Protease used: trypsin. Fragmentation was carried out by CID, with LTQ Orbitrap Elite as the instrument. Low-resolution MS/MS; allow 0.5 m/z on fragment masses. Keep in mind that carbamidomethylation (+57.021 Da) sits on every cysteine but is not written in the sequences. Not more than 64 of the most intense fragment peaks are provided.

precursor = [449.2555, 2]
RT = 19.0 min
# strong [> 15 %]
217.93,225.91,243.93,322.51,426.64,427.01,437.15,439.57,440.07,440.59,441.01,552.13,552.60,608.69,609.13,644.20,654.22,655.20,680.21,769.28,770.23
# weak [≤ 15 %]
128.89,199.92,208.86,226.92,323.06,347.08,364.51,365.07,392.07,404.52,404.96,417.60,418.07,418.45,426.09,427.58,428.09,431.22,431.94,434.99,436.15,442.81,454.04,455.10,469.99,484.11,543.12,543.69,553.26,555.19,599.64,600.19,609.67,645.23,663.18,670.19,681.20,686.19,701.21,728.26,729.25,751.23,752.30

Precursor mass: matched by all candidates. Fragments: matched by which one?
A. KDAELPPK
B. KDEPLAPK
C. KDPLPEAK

C, KDPLPEAK. b and y ions with a match: 5 for A, 6 for B and 8 for C.

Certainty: high
Fragment matches: y1-H2O 128.89; y2-H2O 199.92; y2 217.93; b2-H2O 225.91; b2 243.93; b3-H2O 323.06; y3 347.08; b4-NH3 437.15; prec-H2O^2 440.59; b4 454.04; y6 654.22; y6 iso1 655.20; b6-NH3 663.18; b6 680.21; b6 iso1 681.20; b7 751.23; y7 769.28; y7 iso1 770.23